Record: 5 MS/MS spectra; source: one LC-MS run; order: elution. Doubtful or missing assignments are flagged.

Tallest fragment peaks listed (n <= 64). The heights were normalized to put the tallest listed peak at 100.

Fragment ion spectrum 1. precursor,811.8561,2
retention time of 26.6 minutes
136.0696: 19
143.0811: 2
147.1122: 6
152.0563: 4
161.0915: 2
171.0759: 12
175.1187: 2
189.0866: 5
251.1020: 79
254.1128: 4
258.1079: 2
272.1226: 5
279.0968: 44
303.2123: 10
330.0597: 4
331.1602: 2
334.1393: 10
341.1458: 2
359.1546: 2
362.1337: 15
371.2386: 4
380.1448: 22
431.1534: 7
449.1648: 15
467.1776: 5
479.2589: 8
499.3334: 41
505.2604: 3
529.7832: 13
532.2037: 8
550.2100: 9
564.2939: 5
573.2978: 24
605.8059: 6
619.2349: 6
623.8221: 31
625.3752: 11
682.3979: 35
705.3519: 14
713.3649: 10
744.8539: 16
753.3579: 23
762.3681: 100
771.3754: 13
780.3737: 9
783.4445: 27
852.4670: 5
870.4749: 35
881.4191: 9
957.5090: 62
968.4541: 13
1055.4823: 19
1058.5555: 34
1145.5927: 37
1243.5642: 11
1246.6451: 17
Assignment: DYTSTSSTGGS[Phospho]PVRK
Assignment confidence: near certain
Monoisotopic mass: 1621.6985 Da
Termini: one end was not made by the enzyme
Identified fragments: 147.1122 y1; 161.0915 int. TS-CO; 171.0759 int. TS-H2O; 189.0866 int. TS; 251.1020 a2; 279.0968 b2; 303.2123 y2; 362.1337 b3-H2O; 380.1448 b3; 449.1648 b4-H2O; 467.1776 b4; 479.2589 y10-H3PO4++; 499.3334 y4; 529.7832 y11-H3PO4++; 550.2100 b5-H2O; 573.2978 y12-H3PO4++; 623.8221 y13-H3PO4++; 625.3752 y6-H3PO4; 682.3979 y7-H3PO4; 762.3681 y7-H2O; 780.3737 y7; 783.4445 y8-H3PO4; 870.4749 y9-H3PO4; 881.4191 y8; 957.5090 y10-H3PO4; 968.4541 y9; 1055.4823 y10; 1058.5555 y11-H3PO4; 1145.5927 y12-H3PO4; 1243.5642 y12; 1246.6451 y13-H3PO4

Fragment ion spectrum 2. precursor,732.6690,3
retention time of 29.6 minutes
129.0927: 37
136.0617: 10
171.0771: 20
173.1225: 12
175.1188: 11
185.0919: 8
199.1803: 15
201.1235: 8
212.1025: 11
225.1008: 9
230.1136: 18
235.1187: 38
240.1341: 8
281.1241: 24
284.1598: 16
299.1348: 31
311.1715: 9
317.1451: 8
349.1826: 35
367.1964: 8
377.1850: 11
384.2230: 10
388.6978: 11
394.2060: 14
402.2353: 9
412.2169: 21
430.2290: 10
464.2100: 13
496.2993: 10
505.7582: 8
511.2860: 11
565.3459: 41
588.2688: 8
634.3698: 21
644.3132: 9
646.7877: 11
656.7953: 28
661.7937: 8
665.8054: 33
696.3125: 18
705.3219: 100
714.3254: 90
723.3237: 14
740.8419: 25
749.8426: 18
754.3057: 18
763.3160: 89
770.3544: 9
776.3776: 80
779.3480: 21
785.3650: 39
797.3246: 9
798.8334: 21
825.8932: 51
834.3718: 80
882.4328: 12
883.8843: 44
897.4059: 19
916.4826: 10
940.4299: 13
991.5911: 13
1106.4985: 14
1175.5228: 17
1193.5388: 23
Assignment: GATSLVAAPHSSSSS[Phospho]PSKDSSR
Assignment confidence: likely
Not ruled out: GATSLVAAPHSSSS[Phospho]SPSKDSSR (long shot); GATSLVAAPHSSS[Phospho]SSPSKDSSR (long shot); GATSLVAAPHSS[Phospho]SSSPSKDSSR (long shot)
Same sequence; the site is what is uncertain.
Identified fragments under the best match: 175.1188 y1; 185.0919 int. PS; 201.1235 int. SL; 212.1025 b3-H2O; 230.1136 b3; 235.1187 int. PH; 240.1341 int. AAP; 299.1348 b4-H2O; 317.1451 b4; 349.1826 y3; 388.6978 y7++; 402.2353 a5; 412.2169 b5-H2O; 430.2290 b5; 464.2100 y4; 511.2860 b6-H2O; 665.8054 y13-H3PO4++; 714.3254 y14-H3PO4++; 749.8426 y15-H3PO4++; 754.3057 y14-H2O++; 763.3160 y14++; 785.3650 y16-H3PO4++; 798.8334 y15++; 883.8843 y17++; 940.4299 y18++; 1106.4985 y11-H3PO4; 1193.5388 y12-H3PO4

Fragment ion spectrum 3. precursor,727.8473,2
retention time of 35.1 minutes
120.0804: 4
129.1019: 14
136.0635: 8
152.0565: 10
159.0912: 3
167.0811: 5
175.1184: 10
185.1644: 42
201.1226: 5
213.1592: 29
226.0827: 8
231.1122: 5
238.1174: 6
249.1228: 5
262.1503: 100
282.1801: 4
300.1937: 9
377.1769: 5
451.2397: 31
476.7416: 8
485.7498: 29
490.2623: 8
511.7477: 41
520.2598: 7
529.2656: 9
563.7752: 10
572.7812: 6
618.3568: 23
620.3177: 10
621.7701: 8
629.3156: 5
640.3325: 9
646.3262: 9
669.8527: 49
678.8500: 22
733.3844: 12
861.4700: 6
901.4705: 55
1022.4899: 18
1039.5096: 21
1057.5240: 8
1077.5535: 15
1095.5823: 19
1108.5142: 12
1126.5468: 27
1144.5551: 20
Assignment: VLSSS[Phospho]PADKLDSR
Assignment confidence: near certain
Monoisotopic mass: 1453.6814 Da
Termini: one end was not made by the enzyme
Identified fragments: 175.1184 y1; 185.1644 a2; 201.1226 int. LS; 213.1592 b2; 262.1503 y2; 282.1801 b3-H2O; 300.1937 b3; 377.1769 y3; 451.2397 y8++; 485.7498 y9-H3PO4++; 490.2623 y4; 529.2656 y10-H3PO4++; 572.7812 y11-H3PO4++; 618.3568 y5; 621.7701 y11++; 640.3325 int. PADKLD; 733.3844 y6; 901.4705 y8; 1057.5240 y10-H3PO4; 1144.5551 y11-H3PO4

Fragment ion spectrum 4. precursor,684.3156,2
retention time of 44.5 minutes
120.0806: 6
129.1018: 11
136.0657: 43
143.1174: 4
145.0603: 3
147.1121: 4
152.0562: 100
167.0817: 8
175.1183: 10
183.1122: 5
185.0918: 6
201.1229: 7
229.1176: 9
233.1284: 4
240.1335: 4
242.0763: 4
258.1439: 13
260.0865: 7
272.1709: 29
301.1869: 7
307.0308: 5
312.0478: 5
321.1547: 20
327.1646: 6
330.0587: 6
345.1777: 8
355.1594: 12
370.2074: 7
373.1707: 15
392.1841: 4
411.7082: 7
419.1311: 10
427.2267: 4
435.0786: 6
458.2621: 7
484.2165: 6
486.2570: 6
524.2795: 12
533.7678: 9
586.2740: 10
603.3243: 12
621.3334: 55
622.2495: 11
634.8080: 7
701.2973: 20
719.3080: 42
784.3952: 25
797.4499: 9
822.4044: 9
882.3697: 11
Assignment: LDSGIYPPGS[Phospho]PGK
Assignment confidence: near certain
Monoisotopic mass: 1366.6170 Da
Termini: one end was not made by the enzyme
Identified fragments: 129.1018 y1-H2O; 147.1121 y1; 201.1229 a2; 229.1176 b2; 240.1335 int. SGI-H2O; 242.0763 int. DSG-H2O; 258.1439 int. SGI; 260.0865 int. DSG; 301.1869 y3; 345.1777 a4; 355.1594 b4-H2O; 370.2074 y4-H3PO4; 373.1707 b4; 419.1311 int. PPGS[Phospho]; 427.2267 y5-H3PO4; 458.2621 a5; 486.2570 b5; 524.2795 y6-H3PO4; 621.3334 y7-H3PO4; 622.2495 y6; 701.2973 y7-H2O; 719.3080 y7; 784.3952 y8-H3PO4; 882.3697 y8

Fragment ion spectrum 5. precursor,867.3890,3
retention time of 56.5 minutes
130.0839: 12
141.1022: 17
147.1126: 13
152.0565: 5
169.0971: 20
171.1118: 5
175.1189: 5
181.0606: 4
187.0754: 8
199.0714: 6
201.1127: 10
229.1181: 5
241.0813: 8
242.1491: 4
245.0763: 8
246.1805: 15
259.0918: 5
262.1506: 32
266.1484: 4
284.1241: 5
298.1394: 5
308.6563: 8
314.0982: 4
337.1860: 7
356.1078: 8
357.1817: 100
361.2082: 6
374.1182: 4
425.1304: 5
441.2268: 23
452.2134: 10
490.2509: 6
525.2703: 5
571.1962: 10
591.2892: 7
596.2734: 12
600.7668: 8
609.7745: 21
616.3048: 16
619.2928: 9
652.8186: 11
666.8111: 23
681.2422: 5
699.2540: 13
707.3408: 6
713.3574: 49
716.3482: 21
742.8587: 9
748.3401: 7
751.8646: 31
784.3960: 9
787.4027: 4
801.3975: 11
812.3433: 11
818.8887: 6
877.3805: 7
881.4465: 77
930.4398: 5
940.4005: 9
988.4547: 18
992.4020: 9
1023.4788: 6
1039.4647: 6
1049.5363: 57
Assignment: AES[Phospho]DGEGALQVDLGEPAPAPPAADSR
Assignment confidence: very likely
Monoisotopic mass: 2599.1439 Da
Termini: one end was not made by the enzyme
Identified fragments: 141.1022 int. PA-CO; 169.0971 int. PA; 171.1118 int. LG; 175.1189 y1; 229.1181 int. DL; 242.1491 int. LQ; 262.1506 y2; 266.1484 int. PAP; 284.1241 int. GEP; 298.1394 int. EPA; 308.6563 y6++; 337.1860 int. PAPA; 357.1817 y7++; 441.2268 y9++; 452.2134 int. PPAAD; 525.2703 y11++; 571.1962 b6-H3PO4; 616.3048 y6; 699.2540 b8-H3PO4; 713.3574 y7; 784.3960 y8; 812.3433 b9-H3PO4; 881.4465 y9; 940.4005 b10-H3PO4; 1039.4647 b11-H3PO4; 1049.5363 y11

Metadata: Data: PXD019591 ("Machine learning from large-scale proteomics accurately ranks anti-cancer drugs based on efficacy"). The analysed material came from Homo sapiens. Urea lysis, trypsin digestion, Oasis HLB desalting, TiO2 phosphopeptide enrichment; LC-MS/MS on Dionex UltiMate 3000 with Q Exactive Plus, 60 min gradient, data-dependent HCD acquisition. The sample: material: cancer cell line. Proteins were proteolysed with trypsin. Analysis was carried out on Q Exactive Plus.